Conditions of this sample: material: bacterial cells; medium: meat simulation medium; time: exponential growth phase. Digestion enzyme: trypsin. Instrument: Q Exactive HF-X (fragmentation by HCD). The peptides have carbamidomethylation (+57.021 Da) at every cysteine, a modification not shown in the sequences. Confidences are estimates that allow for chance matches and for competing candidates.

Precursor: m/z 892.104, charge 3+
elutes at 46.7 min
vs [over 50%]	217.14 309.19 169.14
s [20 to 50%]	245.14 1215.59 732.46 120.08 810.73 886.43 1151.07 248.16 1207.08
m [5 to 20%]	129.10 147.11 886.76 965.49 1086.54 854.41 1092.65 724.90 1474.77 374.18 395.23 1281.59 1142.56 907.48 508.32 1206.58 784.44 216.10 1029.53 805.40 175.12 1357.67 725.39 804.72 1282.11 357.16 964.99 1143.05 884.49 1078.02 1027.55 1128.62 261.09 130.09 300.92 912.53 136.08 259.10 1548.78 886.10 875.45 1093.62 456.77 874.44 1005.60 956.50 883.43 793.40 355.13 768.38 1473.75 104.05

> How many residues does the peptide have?
Its length is 22 residues.

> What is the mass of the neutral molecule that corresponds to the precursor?
Applying (m/z − 1.00728) × 3 yields 2673.290 Da.

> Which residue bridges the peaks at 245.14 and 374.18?
Subtraction gives 129.04, which matches the residue mass of glutamate (E) (129.04).

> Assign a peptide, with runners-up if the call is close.
LMEENEDTKNLSNEDKFELFTK
Confidence: 99%
Competing matches: none in contention

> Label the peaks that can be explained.
104.05 = Imm-M; 120.08 = Imm-F; 129.10 = y1-18; 130.09 = y1-17; 147.11 = y1; 217.14 = a2; 245.14 = b2; 248.16 = y2; 259.10 = internal EE; 261.09 = internal ME; 374.18 = b3; 395.23 = y3; 456.77 = y7(2+); 508.32 = y4; 784.44 = y6; 810.73 = y20(3+); 854.41 = y21(3+); 886.10 = prec-18(3+); 886.43 = prec-17(3+); 907.48 = y15(2+); 912.53 = y7; 956.50 = y16-17(2+); 964.99 = y16(2+); 965.49 = y16(2+) 13C; 1027.55 = y8; 1029.53 = y17(2+); 1078.02 = y18-17(2+); 1086.54 = y18(2+); 1142.56 = y19-17(2+); 1151.07 = y19(2+); 1206.58 = y20-18(2+); 1207.08 = y20-17(2+); 1215.59 = y20(2+); 1357.67 = y11